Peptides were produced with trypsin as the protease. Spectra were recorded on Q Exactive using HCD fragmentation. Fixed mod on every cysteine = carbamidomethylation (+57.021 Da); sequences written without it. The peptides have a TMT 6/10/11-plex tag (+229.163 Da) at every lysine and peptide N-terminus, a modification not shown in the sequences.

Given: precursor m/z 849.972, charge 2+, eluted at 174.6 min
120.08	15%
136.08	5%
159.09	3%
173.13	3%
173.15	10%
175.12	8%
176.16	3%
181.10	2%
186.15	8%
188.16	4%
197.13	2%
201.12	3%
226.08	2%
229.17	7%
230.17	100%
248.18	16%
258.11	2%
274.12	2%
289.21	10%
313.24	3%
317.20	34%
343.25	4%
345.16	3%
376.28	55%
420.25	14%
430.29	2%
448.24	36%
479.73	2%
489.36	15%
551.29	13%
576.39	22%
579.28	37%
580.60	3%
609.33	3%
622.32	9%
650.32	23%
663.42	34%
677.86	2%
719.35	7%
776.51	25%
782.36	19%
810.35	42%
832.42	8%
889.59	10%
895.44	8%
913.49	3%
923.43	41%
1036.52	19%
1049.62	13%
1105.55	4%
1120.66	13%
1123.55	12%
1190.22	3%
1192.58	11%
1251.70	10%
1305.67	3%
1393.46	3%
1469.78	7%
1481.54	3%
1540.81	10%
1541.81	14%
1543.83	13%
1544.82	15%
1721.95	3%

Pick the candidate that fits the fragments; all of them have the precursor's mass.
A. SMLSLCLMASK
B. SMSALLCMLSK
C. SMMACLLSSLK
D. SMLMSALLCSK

Answer: C

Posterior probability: 99%
Peak assignments: y1 (376.28), y2 (489.36), y3 (576.39), y4 (663.42), y5 (776.51), y6 (889.59), y7 (1049.62), y8 (1120.66), y9 (1251.70), b1 (317.20), b2 (448.24), b3 (579.28), b4 (650.32), b5 (810.35), b6 (923.43), b7 (1036.52), b8 (1123.55), b8-H2O (1105.55), b9-H2O (1192.58), b10-H2O (1305.67), a1 (289.21), a2 (420.25), a3 (551.29), a4 (622.32), a5 (782.36), a6 (895.44), LS-CO internal (173.13), LS internal (201.12), CL internal (274.12), ACL internal (345.16), tag ion (230.17)